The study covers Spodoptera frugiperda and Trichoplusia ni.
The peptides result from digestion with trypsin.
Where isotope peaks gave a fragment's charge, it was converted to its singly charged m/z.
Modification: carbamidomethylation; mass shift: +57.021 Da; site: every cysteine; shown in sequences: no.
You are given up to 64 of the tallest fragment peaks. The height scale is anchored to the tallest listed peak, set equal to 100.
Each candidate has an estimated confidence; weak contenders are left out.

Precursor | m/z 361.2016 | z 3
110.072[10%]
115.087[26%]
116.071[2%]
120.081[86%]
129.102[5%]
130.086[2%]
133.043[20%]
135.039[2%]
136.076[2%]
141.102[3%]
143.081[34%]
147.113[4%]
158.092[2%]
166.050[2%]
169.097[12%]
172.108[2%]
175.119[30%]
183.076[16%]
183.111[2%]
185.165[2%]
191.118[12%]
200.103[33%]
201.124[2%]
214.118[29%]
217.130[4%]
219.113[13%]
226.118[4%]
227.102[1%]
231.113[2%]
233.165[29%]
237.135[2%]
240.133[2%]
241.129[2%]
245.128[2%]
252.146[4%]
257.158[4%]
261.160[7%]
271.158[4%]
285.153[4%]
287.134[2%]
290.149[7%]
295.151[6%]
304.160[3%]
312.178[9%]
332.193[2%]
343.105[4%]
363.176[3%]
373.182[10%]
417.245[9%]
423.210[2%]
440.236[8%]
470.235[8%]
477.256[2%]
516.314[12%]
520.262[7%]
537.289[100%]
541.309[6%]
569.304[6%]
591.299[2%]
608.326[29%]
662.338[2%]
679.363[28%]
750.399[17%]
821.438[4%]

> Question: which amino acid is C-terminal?
That is arginine (R).

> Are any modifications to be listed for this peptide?
No.

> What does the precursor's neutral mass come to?
Evaluating 3 × (m/z − 1.00728) gives 1080.583 Da.

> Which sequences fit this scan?
LFAAAAPQHR (high)

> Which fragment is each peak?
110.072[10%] imm H
115.087[26%] internal AA-CO
116.071[2%] unassigned
120.081[86%] imm F
129.102[5%] unassigned
130.086[2%] unassigned
133.043[20%] unassigned
135.039[2%] unassigned
136.076[2%] unassigned
141.102[3%] internal AP-CO
143.081[34%] internal AA
147.113[4%] unassigned
158.092[2%] y1-NH3
166.050[2%] unassigned
169.097[12%] internal AP
172.108[2%] unassigned
175.119[30%] y1
183.076[16%] unassigned
183.111[2%] unassigned
185.165[2%] unassigned
191.118[12%] internal FA-CO
200.103[33%] unassigned
201.124[2%] unassigned
214.118[29%] internal AAA
217.130[4%] unassigned
219.113[13%] internal FA
226.118[4%] internal PQ
227.102[1%] unassigned
231.113[2%] unassigned
233.165[29%] a2
237.135[2%] unassigned
240.133[2%] internal AAP
241.129[2%] unassigned
245.128[2%] unassigned
252.146[4%] unassigned
257.158[4%] unassigned
261.160[7%] b2
271.158[4%] unassigned
285.153[4%] internal AAAA
287.134[2%] unassigned
290.149[7%] internal FAA
295.151[6%] y2-NH3
304.160[3%] unassigned
312.178[9%] y2
332.193[2%] b3
343.105[4%] unassigned
363.176[3%] internal PQH
373.182[10%] unassigned
417.245[9%] unassigned
423.210[2%] y3-NH3
440.236[8%] y3
470.235[8%] unassigned
477.256[2%] unassigned
516.314[12%] unassigned
520.262[7%] y4-NH3
537.289[100%] y4
541.309[6%] unassigned
569.304[6%] unassigned
591.299[2%] y5-NH3
608.326[29%] y5
662.338[2%] y6-NH3
679.363[28%] y6
750.399[17%] y7
821.438[4%] y8

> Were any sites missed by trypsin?
There are none.